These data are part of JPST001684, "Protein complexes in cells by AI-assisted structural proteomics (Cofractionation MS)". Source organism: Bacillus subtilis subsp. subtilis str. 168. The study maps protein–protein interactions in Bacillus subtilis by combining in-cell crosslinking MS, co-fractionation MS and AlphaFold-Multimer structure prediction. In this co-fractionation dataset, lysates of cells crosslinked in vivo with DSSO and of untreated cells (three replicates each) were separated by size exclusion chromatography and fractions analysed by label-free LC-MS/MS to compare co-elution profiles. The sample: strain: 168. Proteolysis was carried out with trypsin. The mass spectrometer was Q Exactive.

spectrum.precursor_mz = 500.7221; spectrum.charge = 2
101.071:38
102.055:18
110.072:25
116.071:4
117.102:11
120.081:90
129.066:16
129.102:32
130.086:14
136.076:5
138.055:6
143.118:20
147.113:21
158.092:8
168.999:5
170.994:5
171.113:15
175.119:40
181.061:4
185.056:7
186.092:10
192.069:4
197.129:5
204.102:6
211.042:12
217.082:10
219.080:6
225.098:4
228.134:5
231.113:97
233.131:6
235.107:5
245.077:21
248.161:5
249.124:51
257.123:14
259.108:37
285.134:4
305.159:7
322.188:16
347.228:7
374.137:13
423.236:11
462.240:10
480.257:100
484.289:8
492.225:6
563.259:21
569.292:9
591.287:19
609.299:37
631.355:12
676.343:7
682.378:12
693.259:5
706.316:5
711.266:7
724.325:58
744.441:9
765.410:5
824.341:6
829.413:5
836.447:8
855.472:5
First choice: EFDEGTFR (0.99)
PTMs: none
Chemical formula: C44H61N11O16
Calculated monoisotopic mass: 999.4298 Da
Precursor error: -0.1 ppm
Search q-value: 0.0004
Protein match: Protein YloV (yloV, O34751)
Order taken from the database: E1-F2
Peak labels:
101.071:38 (?)
102.055:18 (a(1))
110.072:25 (?)
116.071:4 (?)
117.102:11 (?)
120.081:90 (imm(F))
129.066:16 (?)
129.102:32 (?)
130.086:14 (?)
136.076:5 (?)
138.055:6 (?)
143.118:20 (?)
147.113:21 (?)
158.092:8 (y(1)-NH3)
168.999:5 (?)
170.994:5 (?)
171.113:15 (?)
175.119:40 (y(1))
181.061:4 (?)
185.056:7 (?)
186.092:10 (?)
192.069:4 (?)
197.129:5 (?)
204.102:6 (?)
211.042:12 (?)
217.082:10 (int. DE-CO)
219.080:6 (?)
225.098:4 (?)
228.134:5 (?)
231.113:97 (?)
233.131:6 (?)
235.107:5 (?)
245.077:21 (int. DE)
248.161:5 (?)
249.124:51 (a(2))
257.123:14 (?)
259.108:37 (b(2)-H2O)
285.134:4 (?)
305.159:7 (y(2)-NH3)
322.188:16 (y(2))
347.228:7 (?)
374.137:13 (b(3)-H2O)
423.236:11 (y(3))
462.240:10 (?)
480.257:100 (y(4))
484.289:8 (?)
492.225:6 (?)
563.259:21 (?)
569.292:9 (?)
591.287:19 (y(5)-H2O)
609.299:37 (y(5))
631.355:12 (?)
676.343:7 (?)
682.378:12 (?)
693.259:5 (?)
706.316:5 (y(6)-H2O)
711.266:7 (?)
724.325:58 (y(6))
744.441:9 (?)
765.410:5 (?)
824.341:6 (?)
829.413:5 (?)
836.447:8 (?)
855.472:5 (?)